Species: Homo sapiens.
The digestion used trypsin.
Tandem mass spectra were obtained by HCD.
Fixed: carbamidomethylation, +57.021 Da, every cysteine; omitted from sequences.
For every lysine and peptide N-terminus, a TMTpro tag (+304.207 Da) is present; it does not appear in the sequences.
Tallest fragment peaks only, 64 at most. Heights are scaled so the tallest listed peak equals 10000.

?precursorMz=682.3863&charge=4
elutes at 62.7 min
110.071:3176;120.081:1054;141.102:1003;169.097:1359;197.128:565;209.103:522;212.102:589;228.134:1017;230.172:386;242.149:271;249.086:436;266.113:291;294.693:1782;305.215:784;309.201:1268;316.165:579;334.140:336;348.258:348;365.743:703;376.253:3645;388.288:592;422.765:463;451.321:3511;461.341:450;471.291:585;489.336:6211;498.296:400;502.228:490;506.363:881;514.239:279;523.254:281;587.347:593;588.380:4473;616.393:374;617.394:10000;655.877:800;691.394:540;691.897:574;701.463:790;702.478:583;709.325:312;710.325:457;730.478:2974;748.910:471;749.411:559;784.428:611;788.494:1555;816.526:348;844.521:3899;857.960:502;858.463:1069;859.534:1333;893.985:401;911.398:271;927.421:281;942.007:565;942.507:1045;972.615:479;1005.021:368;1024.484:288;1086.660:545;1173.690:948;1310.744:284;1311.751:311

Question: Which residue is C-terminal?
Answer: Lysine [K].

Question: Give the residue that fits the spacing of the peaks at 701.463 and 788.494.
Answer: Peak-to-peak difference 87.031; matches serine (S), residue mass 87.032.

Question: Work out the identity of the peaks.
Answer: {"451.321": "y1 +K", "588.380": "y2 +H", "294.693": "y2++", "701.463": "y3 +I", "788.494": "y4 +S", "859.534": "y5 +A", "972.615": "y6 +L", "1086.660": "y7 +N", "1173.690": "y8 +S", "587.347": "y8++", "1310.744": "y9 +H", "655.877": "y9++", "691.394": "y10++ +A", "748.910": "y11++ +D", "784.428": "y12++ +A", "857.960": "y13++ +F", "942.007": "y15++ +PA", "376.253": "b1 +A", "489.336": "b2 +I", "617.394": "b3 +Q", "730.478": "b4 +I", "844.521": "b5 +N", "1005.021": "b17-NH3++", "348.258": "a1", "461.341": "a2", "816.526": "a5", "141.102": "internal PA-CO", "169.097": "internal PA", "209.103": "internal AH", "212.102": "internal NP", "228.134": "internal IN", "242.149": "internal IQ", "316.165": "internal PAF", "334.140": "internal FAD", "502.228": "internal PAFAD", "110.071": "immonium H", "120.081": "immonium F", "305.215": "tag ion", "691.897": "y10++ M+1", "749.411": "y11++ M+1", "942.507": "y15++ M+1", "1311.751": "y9 M+1"}

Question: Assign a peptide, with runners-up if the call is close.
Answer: AIQINPAFADAHSNLASIHK
Reliability: very strong

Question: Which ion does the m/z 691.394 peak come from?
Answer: m/z 691.394 corresponds to y10++, i.e. the last 10 residues (AHSNLASIHK), charge 2+.

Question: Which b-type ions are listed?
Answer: b1, b2, b3, b4 and b5.